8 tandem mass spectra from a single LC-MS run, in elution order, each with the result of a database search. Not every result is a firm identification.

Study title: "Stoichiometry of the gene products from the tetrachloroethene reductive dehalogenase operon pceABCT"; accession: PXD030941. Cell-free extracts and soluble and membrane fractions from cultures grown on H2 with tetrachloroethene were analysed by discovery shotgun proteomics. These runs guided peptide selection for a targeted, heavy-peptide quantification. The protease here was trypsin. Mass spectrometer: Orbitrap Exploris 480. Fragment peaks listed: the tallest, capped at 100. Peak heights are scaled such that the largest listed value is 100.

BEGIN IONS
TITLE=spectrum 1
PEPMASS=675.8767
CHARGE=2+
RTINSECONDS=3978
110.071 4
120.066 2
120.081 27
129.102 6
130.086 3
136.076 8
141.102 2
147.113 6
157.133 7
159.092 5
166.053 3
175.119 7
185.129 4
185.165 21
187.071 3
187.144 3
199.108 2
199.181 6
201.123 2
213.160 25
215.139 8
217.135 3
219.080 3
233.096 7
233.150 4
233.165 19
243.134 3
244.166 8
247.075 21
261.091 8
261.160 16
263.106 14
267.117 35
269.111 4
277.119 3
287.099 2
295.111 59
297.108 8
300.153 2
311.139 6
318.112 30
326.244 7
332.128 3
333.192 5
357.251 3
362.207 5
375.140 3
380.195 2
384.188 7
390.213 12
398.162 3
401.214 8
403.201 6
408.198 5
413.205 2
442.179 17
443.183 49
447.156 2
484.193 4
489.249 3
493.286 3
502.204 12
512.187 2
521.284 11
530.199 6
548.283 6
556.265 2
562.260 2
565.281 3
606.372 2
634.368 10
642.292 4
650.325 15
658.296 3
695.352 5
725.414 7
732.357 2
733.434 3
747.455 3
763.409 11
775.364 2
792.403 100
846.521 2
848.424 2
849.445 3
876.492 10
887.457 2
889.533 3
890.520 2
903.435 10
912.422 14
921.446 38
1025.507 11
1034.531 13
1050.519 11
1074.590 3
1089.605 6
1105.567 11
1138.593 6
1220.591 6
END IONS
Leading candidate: LVIIGNVHIEPM[Oxidation]
ID confidence: 0.65
Not ruled out: none close
Peak identities: 166.053: y1+, 263.106: y2+, 642.292: y5+, 912.422: y8+, 1025.507: y9+, 1138.593: y10+, 213.160: b2+, 326.244: b3+, 846.521: b8+, 199.108: y2-CH4SO+, 848.424: y8-CH4SO+, 1074.590: y10-CH4SO+, 185.165: a2+, 110.071: immonium H

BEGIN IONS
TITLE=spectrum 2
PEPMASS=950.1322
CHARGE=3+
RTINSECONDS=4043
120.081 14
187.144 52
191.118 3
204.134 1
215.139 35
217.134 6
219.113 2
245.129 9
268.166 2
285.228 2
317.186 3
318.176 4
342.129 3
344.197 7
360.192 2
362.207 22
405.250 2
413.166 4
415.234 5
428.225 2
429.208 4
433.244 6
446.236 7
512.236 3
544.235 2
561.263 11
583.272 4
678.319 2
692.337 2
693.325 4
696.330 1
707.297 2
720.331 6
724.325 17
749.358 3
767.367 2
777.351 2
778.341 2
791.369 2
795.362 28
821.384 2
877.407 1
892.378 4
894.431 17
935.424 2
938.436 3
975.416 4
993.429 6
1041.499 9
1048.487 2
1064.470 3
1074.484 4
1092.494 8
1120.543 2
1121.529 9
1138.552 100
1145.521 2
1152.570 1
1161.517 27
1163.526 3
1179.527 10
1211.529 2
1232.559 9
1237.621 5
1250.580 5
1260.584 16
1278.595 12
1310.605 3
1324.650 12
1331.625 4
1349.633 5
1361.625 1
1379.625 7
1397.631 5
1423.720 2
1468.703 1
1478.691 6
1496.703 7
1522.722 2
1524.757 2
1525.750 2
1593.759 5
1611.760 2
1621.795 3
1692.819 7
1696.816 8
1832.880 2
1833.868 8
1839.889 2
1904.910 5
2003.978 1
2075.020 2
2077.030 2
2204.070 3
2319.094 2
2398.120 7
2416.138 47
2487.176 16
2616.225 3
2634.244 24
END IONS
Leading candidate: TLFAPDEAVAHGDTVSVPFVAYDQNGK
ID confidence: 0.99
Not ruled out: none close
Precursor error: +1.1 ppm
Intensity explained: 74%
Peak identities: 204.134: y2+, 318.176: y3+, 446.236: y4+, 561.263: y5+, 724.325: y6+, 795.362: y7+, 894.431: y8+, 1041.499: y9+, 1138.552: y10+, 1237.621: y11+, 1324.650: y12+, 1423.720: y13+, 1696.816: y16+, 1833.868: y17+, 1904.910: y18+, 2003.978: y19+, 2075.020: y20+, 2204.070: y21+, 2319.094: y22+, 2416.138: y23+, 2487.176: y24+, 2634.244: y25+, 215.139: b2+, 362.207: b3+, 433.244: b4+, 1152.570: b11+, 1611.760: b16+, 428.225: y4-H2O+, 429.208: y4-NH3+, 544.235: y5-NH3+, 707.297: y6-NH3+, 777.351: y7-H2O+, 778.341: y7-NH3+, 877.407: y8-NH3+, 1120.543: y10-H2O+, 1121.529: y10-NH3+, 1621.795: y15-H2O+, 2398.120: y23-H2O+, 2616.225: y25-H2O+, 344.197: b3-H2O+, 415.234: b4-H2O+, 1593.759: b16-H2O+, 1692.819: b17-H2O+, 187.144: a2+, 405.250: a4+, 191.118: int. FA-CO, 217.134: int. PF-CO, 219.113: int. FA, 245.129: int. PF, 342.129: int. PDE, 413.166: int. APDE, 512.236: int. PDEAV, 583.272: int. PDEAVA, 693.325: int. PFVAYD, 120.081: immonium F

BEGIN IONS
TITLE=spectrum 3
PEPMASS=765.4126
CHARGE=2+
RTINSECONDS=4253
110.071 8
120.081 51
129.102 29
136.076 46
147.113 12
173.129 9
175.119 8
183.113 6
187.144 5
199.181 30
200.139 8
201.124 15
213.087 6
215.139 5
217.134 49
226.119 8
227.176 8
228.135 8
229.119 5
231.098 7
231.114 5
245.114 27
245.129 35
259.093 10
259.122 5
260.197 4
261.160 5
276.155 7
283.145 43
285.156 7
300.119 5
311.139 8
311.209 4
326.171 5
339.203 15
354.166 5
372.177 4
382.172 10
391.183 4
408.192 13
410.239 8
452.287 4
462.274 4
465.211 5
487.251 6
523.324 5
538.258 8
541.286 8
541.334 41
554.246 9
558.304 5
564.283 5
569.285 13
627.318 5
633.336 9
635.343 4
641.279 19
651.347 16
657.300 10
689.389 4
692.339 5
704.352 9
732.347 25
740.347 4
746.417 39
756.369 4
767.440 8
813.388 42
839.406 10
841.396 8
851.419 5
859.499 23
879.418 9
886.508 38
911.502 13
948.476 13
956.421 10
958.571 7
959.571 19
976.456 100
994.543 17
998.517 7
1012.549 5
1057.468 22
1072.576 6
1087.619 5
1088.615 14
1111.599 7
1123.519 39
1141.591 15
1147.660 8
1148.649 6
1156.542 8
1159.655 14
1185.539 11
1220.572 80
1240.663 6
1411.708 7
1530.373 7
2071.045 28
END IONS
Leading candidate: EELAEVLGATLAGTR
ID confidence: 0.90
Not ruled out: none close
Precursor error: +0.6 ppm
Intensity explained: 9%
Peak identities: 175.119: y1+, 689.389: y7+, 746.417: y8+, 859.499: y9+, 958.571: y10+, 1087.619: y11+, 259.093: b2+, 372.177: b3+, 354.166: b3-H2O+, 554.246: b5-H2O+, 231.098: a2+

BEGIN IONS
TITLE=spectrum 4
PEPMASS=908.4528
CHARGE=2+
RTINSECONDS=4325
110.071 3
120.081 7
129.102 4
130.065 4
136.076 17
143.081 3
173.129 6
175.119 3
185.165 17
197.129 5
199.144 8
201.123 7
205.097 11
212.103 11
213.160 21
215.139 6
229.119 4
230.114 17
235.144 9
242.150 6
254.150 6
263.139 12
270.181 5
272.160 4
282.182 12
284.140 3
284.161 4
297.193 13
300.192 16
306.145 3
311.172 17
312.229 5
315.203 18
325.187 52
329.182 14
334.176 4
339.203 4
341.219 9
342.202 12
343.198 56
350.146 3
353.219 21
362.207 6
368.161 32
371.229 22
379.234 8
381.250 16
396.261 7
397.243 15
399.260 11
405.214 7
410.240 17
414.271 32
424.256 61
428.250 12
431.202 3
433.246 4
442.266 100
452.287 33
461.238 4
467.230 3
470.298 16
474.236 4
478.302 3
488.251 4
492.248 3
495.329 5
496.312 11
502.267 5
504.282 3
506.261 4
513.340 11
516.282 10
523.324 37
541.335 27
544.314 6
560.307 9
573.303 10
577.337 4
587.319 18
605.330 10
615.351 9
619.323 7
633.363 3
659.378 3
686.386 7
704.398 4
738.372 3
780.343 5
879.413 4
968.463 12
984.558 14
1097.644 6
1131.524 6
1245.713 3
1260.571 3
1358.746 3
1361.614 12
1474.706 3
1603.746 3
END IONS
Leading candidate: LVEITEYPDHPWFVA
ID confidence: 0.85
Not ruled out: none close
Precursor error: +1.7 ppm
Intensity explained: 11%
Peak identities: 619.323: y5+, 968.463: y8+, 1131.524: y9+, 1260.571: y10+, 1361.614: y11+, 1474.706: y12+, 1603.746: y13+, 213.160: b2+, 342.202: b3+, 185.165: a2+, 110.071: immonium H, 120.081: immonium F, 136.076: immonium Y

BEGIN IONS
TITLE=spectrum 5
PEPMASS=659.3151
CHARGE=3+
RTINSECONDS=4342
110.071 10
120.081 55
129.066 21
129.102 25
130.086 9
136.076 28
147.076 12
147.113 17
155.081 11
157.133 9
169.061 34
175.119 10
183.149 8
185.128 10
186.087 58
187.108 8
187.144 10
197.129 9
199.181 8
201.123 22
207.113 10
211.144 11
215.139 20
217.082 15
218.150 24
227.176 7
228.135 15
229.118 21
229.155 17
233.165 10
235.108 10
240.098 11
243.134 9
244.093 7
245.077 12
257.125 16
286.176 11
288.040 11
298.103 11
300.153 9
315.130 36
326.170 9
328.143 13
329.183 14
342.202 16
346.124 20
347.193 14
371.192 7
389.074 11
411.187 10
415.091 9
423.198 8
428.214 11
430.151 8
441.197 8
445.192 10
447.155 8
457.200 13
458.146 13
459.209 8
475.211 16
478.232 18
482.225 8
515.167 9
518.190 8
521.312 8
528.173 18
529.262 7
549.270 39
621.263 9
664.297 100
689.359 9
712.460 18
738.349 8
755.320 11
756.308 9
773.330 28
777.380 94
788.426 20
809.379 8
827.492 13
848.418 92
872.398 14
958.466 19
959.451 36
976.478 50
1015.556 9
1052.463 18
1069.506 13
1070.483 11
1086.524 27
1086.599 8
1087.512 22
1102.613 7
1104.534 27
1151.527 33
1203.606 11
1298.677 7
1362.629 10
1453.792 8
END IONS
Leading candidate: GQELTDEVQQAIDAMEAK
ID confidence: 0.99
Not ruled out: none close
Precursor error: +1.5 ppm
Intensity explained: 62%
Peak identities: 147.113: y1+, 218.150: y2+, 347.193: y3+, 478.232: y4+, 549.270: y5+, 664.297: y6+, 777.380: y7+, 848.418: y8+, 976.478: y9+, 1104.534: y10+, 1203.606: y11+, 186.087: b2+, 315.130: b3+, 428.214: b4+, 529.262: b5+, 773.330: b7+, 872.398: b8+, 129.102: y1-H2O+, 130.086: y1-NH3+, 201.123: y2-NH3+, 329.183: y3-H2O+, 958.466: y9-H2O+, 959.451: y9-NH3+, 1086.524: y10-H2O+, 1087.512: y10-NH3+, 169.061: b2-NH3+, 298.103: b3-NH3+, 411.187: b4-NH3+, 755.320: b7-H2O+, 756.308: b7-NH3+, 157.133: int. AI-CO, 185.128: int. AI, 187.144: int. LT-CO, 197.129: int. LT-H2O, 215.139: int. LT, 217.082: int. TD, 228.135: int. VQ, 229.118: int. EV, 243.134: int. EL, 245.077: int. DE, 257.125: int. QQ, 300.153: int. AID, 346.124: int. TDE, 371.192: int. QEL, 445.192: int. TDEV, 447.155: int. DAME, 459.209: int. ELTD

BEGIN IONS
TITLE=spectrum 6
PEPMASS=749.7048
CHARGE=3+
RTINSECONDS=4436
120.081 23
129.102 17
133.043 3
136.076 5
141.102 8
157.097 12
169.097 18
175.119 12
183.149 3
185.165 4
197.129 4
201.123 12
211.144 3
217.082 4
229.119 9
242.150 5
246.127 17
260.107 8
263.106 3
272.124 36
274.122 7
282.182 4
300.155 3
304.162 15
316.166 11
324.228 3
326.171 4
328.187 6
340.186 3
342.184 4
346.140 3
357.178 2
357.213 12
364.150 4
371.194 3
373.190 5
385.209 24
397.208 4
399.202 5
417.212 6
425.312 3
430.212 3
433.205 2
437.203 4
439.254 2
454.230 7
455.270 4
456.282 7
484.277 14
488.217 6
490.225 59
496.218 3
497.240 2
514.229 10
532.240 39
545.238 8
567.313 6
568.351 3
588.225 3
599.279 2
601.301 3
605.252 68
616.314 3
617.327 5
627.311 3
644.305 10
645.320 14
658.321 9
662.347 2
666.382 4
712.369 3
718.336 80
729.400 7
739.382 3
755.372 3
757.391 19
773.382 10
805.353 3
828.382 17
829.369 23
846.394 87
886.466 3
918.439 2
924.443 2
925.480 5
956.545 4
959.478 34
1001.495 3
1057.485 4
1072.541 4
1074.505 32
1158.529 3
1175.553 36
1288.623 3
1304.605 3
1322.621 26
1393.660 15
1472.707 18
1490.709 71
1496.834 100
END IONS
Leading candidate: GVDLVC[Carbamidomethyl]IPAFTDIQIDGEER
ID confidence: 0.99
Not ruled out: none close
Precursor error: +1.6 ppm
Intensity explained: 79%
Peak identities: 175.119: y1+, 304.162: y2+, 433.205: y3+, 490.225: y4+, 605.252: y5+, 718.336: y6+, 846.394: y7+, 959.478: y8+, 1074.505: y9+, 1175.553: y10+, 1322.621: y11+, 1393.660: y12+, 1490.709: y13+, 157.097: b2+, 272.124: b3+, 385.209: b4+, 484.277: b5+, 644.305: b6+, 757.391: b7+, 925.480: b9+, 1072.541: b10+, 1288.623: b12+, 588.225: y5-NH3+, 828.382: y7-H2O+, 829.369: y7-NH3+, 1057.485: y9-NH3+, 1158.529: y10-NH3+, 1304.605: y11-H2O+, 1472.707: y13-H2O+, 739.382: b7-H2O+, 129.102: a2+, 357.213: a4+, 456.282: a5+, 616.314: a6+, 729.400: a7+, 141.102: int. PA-CO, 169.097: int. PA, 183.149: int. IP-CO, 201.123: int. DL-CO, 211.144: int. IP, 217.082: int. TD, 229.119: int. DL, 242.150: int. IQ, 246.127: int. C[Carbamidomethyl]I-CO, 260.107: int. VC[Carbamidomethyl], 274.122: int. C[Carbamidomethyl]I, 282.182: int. IPA, 316.166: int. PAF, 328.187: int. VDL, 346.140: int. FTD-H2O, 357.178: int. DIQ, 364.150: int. FTD, 373.190: int. LVC[Carbamidomethyl], 417.212: int. PAFT, 488.217: int. DLVC[Carbamidomethyl], 532.240: int. PAFTD, 645.320: int. PAFTDI, 120.081: immonium F, 133.043: immonium C(cam)

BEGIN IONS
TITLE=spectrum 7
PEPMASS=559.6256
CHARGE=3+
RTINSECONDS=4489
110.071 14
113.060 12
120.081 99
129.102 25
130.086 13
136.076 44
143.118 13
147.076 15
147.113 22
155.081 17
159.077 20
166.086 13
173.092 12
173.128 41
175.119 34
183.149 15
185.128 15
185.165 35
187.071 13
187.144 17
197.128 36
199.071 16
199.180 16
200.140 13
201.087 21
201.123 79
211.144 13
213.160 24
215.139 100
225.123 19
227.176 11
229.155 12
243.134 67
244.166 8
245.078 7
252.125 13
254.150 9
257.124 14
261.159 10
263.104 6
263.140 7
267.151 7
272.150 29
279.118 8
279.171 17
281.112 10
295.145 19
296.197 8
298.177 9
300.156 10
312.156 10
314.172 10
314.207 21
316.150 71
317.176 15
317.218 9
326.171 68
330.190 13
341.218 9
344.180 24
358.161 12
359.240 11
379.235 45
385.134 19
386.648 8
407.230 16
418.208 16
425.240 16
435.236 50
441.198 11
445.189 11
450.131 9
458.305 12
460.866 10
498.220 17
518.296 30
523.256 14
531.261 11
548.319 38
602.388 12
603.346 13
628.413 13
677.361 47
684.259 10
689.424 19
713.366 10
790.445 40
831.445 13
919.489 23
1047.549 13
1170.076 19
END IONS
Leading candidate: DAESILQELELPYR selected as M+1
ID confidence: 0.99
Not ruled out: none close
Intensity explained: 19%
Peak identities: 175.119: y1+, 435.236: y3+, 548.319: y4+, 677.361: y5+, 790.445: y6+, 919.489: y7+, 1047.549: y8+, 187.071: b2+, 418.208: y3-NH3+, 385.134: b4-H2O+, 498.220: b5-H2O+, 159.077: a2+, 136.076: immonium Y

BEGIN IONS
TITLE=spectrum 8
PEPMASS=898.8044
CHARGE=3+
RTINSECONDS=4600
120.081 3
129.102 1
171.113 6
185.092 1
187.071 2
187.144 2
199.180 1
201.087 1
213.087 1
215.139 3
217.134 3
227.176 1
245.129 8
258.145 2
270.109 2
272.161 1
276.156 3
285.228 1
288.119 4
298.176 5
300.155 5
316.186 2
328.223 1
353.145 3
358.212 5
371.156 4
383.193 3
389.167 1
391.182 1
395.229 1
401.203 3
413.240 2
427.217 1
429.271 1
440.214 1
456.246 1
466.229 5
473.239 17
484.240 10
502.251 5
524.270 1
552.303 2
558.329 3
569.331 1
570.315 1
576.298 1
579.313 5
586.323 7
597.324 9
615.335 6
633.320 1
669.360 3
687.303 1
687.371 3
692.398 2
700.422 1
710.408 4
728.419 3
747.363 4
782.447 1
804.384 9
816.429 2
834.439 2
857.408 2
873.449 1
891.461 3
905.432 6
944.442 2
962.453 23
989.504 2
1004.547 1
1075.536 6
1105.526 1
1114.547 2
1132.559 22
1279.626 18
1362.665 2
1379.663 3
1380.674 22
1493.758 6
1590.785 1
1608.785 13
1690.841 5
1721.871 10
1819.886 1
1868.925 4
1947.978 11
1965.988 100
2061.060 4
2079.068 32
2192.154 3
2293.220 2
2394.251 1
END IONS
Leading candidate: IGETTIIPFIDITFGLGTGGGGGKDEK selected as M+1
ID confidence: 0.99
Not ruled out: none close
Intensity explained: 86%
Peak identities: 276.156: y2+, 391.182: y3+, 576.298: y5+, 633.320: y6+, 747.363: y8+, 804.384: y9+, 905.432: y10+, 962.453: y11+, 1075.536: y12+, 1132.559: y13+, 1279.626: y14+, 1380.674: y15+, 1493.758: y16+, 1608.785: y17+, 1721.871: y18+, 1868.925: y19+, 1965.988: y20+, 2079.068: y21+, 2192.154: y22+, 2293.220: y23+, 2394.251: y24+, 171.113: b2+, 300.155: b3+, 401.203: b4+, 502.251: b5+, 615.335: b6+, 728.419: b7+, 129.102: y1-H2O+, 258.145: y2-H2O+, 944.442: y11-H2O+, 1114.547: y13-H2O+, 1362.665: y15-H2O+, 1590.785: y17-H2O+, 1947.978: y20-H2O+, 383.193: b4-H2O+, 484.240: b5-H2O+, 597.324: b6-H2O+, 710.408: b7-H2O+, 272.161: a3+, 700.422: a7+, 187.071: int. GE, 187.144: int. TI-CO, 199.180: int. II-CO, 215.139: int. TI, 217.134: int. PF-CO, 227.176: int. II, 245.129: int. PF, 270.109: int. GET-H2O, 288.119: int. GET, 298.176: int. TTI-H2O, 316.186: int. TTI, 328.223: int. TII, 358.212: int. IPF, 389.167: int. GETT, 429.271: int. TTII, 473.239: int. PFID, 586.323: int. PFIDI, 687.371: int. PFIDIT, 120.081: immonium F